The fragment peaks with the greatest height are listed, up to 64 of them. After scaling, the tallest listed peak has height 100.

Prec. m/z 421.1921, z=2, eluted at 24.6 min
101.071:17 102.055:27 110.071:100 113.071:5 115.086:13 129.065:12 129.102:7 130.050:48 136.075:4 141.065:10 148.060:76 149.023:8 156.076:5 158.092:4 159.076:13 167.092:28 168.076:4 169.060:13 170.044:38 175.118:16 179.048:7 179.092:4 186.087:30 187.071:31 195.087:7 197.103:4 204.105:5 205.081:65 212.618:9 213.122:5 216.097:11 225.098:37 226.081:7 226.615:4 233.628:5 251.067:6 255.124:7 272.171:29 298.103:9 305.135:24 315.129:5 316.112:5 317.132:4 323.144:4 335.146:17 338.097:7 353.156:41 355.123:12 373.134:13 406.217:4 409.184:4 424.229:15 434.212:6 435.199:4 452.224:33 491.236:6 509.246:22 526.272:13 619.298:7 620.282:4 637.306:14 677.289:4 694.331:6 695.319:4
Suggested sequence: HSQVGQGE 0.99
Modified residues: none; Molecular formula: C33H52N12O14; Calculated monoisotopic mass: 840.3726 Da; Precursor mass error: -3.5 ppm; Explained intensity: 65%; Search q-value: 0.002; From protein: Filaggrin (FLG, P20930); Taxon: Homo sapiens; Measured neutral mass: 840.370 Da; Specificity: one end was not made by the enzyme
What each peak is: y1 = 148.060, y2 = 205.081, b2 = 225.098, b3 = 353.156, b4 = 452.224, b4^2 = 226.615, b5 = 509.246, b5^2 = 255.124, b6 = 637.306, b7 = 694.331, y1-H2O = 130.050, y2-H2O = 187.071, y3-H2O = 315.129, y3-NH3 = 316.112, y4-NH3 = 373.134, b3-H2O = 335.146, b4-H2O = 434.212, b4-NH3 = 435.199, b5-H2O = 491.236, b6-H2O = 619.298, b6-NH3 = 620.282, a2 = 197.103, a4 = 424.229, internal-GQ-CO = 158.092, internal-GQ = 186.087, internal-SQ = 216.097, imm Q = 101.071, imm E = 102.055, imm H = 110.071

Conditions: Sample source (organism): Homo sapiens. The study evaluates tape stripping of the stratum corneum as a non-invasive way to profile the skin proteome in actinic keratosis. Tape strips from lesional and normal skin of five patients were analysed by label-free LC-MS/MS, each in two technical replicate injections. Tape-stripped stratum corneum; RapiGest extraction with sonication and heating, TCEP reduction, iodoacetamide alkylation, trypsin digestion, Oasis HLB desalting; label-free LC-MS/MS on Q Exactive. Sample details: material: tape-stripped skin stratum corneum; clinical group: normal skin. For digestion, trypsin was used. The peptide ions were fragmented by HCD; the mass spectrometer was Q Exactive.